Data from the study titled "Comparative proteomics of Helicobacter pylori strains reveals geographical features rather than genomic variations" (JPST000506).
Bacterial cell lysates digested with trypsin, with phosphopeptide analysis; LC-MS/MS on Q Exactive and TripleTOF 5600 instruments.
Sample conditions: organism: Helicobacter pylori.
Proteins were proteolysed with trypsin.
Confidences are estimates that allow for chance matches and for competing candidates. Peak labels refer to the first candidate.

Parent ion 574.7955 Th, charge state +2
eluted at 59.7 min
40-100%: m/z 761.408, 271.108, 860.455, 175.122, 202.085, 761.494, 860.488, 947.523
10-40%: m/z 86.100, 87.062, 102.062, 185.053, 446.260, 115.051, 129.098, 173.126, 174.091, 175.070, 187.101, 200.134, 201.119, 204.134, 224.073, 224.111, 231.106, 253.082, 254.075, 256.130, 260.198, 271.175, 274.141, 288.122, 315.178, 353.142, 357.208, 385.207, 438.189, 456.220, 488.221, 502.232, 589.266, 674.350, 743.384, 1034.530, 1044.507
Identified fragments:
mz,ion
175.122,y1
446.260,y4
761.408,y7
860.488,y8
947.523,y9
1034.530,y10
202.085,b2
271.175,y2-NH3
743.384,y7-H2O
185.053,b2-NH3
271.108,b3-H2O
174.091,a2
175.070,int(SS)
256.130,int(SSV-H2O)
274.141,int(SSV)
288.122,int(ESA)
Best candidate: NSSVSVESAIR
Estimated probability: 99%
Chemical formula: C46H81N15O19; Calculated mass: 1147.5833 Da; Precursor error: -6.0 ppm; Explained intensity: 48%; Backbone bonds with an ion: 6 of 10; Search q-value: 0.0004; Order not shown by the fragments: S5-E7, S8-I10